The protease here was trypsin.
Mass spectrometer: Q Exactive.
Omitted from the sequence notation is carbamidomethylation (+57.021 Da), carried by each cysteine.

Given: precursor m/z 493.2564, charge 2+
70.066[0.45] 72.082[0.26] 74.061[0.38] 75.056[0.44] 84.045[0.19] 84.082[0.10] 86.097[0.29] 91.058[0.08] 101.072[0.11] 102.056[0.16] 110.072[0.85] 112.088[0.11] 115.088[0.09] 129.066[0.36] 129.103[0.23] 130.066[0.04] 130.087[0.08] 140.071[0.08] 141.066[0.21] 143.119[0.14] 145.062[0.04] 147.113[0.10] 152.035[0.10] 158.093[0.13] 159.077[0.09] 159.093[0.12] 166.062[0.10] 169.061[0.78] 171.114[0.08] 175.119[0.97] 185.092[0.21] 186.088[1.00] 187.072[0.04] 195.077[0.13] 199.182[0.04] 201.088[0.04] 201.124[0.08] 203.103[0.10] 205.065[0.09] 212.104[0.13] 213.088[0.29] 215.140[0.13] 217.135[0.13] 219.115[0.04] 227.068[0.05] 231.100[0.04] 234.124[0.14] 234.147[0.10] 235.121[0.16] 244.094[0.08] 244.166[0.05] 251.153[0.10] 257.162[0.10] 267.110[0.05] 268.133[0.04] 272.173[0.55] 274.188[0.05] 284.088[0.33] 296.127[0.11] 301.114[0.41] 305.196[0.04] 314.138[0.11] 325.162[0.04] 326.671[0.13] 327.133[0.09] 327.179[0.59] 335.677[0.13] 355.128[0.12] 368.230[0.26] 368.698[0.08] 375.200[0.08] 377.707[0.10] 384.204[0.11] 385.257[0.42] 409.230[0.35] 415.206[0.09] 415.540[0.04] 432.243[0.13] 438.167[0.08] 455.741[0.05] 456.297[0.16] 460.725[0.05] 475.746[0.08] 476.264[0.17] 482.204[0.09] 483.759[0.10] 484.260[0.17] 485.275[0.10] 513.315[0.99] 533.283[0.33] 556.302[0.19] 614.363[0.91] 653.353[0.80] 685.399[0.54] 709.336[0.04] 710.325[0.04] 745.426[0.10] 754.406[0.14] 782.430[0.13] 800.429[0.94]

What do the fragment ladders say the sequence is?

For the precursor at m/z 493.2564 in charge state 2+, the neutral mass is 984.498 Da.

y series read C-terminus first; origin at water plus a proton (19.018):
y1 175.119: +156.101 = R
y3 385.257: +210.138 = a gap, perhaps L/I + P
y4 456.297: +71.040 = A
y5 513.315: +57.018 = G
y6 614.363: +101.048 = T
y7 685.399: +71.036 = A
y8 800.429: +115.030 = D
Subtract the last y ion from the whole peptide (MH+): 185.08 = a gap, perhaps A + N, or G + Q

b series, N-terminal end first, starting from the mass of a proton (1.007):
b2 186.088: +185.081 = a gap, perhaps A + N, or G + Q
b3 301.114: +115.026 = D

These steps get as far as [185.081 Da]DATGA[210.138 Da]R, leaving the gaps open.

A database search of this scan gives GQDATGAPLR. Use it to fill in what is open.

185.081 = GQ (calculated 185.080)
210.138 = PL (calculated 210.137)
The peptide's calculated mass is 984.499 Da.

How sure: very strong
Fragment annotation: 70.07 is P immonium, 74.06 is T immonium, 84.05 is Q-NH3 immonium, 86.10 is L/I immonium, 101.07 is Q immonium, 112.09 is R-NH3 immonium, 129.07 is int(GA), 141.07 is int(TG-H2O), 158.09 is a2, 159.08 is int(TG), 169.06 is b2-NH3, 175.12 is y1, 186.09 is b2, 187.07 is int(DA), 244.09 is int(QD), 257.16 is y5(2+), 284.09 is b3-NH3, 301.11 is b3, 355.13 is b4-NH3, 368.23 is y3-NH3, 385.26 is y3, 455.74 is y9-H2O(2+), 456.30 is y4, 513.32 is y5, 614.36 is y6, 685.40 is y7, 800.43 is y8
Further peaks fit a co-eluting peptide: ETTPFHPR, charge 2, m/z 492.75; its peaks: 231.10 is b2, 272.17 is y2, 409.23 is y3, 556.30 is y4, 653.35 is y5, 754.41 is y6